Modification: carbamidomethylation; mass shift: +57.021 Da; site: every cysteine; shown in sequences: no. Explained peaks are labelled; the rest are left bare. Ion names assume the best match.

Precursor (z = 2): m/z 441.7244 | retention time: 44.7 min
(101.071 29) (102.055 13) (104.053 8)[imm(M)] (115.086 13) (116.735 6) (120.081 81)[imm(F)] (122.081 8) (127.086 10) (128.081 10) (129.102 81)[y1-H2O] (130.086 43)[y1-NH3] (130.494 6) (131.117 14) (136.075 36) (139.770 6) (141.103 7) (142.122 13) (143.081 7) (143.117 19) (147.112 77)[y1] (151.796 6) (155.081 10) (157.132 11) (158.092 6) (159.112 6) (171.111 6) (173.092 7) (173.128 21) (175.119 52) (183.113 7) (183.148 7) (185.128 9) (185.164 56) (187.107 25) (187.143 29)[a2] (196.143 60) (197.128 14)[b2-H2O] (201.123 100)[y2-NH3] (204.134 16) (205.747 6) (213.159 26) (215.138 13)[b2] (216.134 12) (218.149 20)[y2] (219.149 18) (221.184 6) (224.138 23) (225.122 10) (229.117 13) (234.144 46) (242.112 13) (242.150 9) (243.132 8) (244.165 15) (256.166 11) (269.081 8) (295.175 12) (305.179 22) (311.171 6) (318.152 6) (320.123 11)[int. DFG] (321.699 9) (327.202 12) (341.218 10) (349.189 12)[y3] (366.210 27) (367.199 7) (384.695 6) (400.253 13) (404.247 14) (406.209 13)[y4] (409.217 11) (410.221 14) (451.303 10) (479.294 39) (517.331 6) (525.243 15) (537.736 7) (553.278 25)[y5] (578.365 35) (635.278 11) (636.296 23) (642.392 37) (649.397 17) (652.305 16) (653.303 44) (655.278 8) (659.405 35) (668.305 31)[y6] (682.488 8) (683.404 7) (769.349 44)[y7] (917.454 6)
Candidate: ITDFGMAK
Confidence: 99%
Mods: none | Monoisotopic mass: 881.4317 Da | Error: +2.9 ppm | Backbone bonds with an ion: 7 of 7 | From protein: Protein kinase domain-containing protein (Mp_1g19400, A0AAF6ARW1) | Residues: 896-903 | Observed mass: 881.434 Da | Residues the ladder does not order: none

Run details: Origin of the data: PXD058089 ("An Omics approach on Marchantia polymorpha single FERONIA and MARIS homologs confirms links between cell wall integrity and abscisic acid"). Derived from Marchantia polymorpha. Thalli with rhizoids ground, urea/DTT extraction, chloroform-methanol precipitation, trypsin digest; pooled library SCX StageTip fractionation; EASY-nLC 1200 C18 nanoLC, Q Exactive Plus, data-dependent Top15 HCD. Experimental condition: run type: fraction series; material: thallus with rhizoids; pooled conditions: Tak-1, Tak-2, Mpfer-1, Mpmri-1; extract: strong cation exchange fractionation; fraction: SCX fraction 6. The peptides come from proteins digested with trypsin. Instrument used: Q Exactive Plus. Fragmentation used: HCD.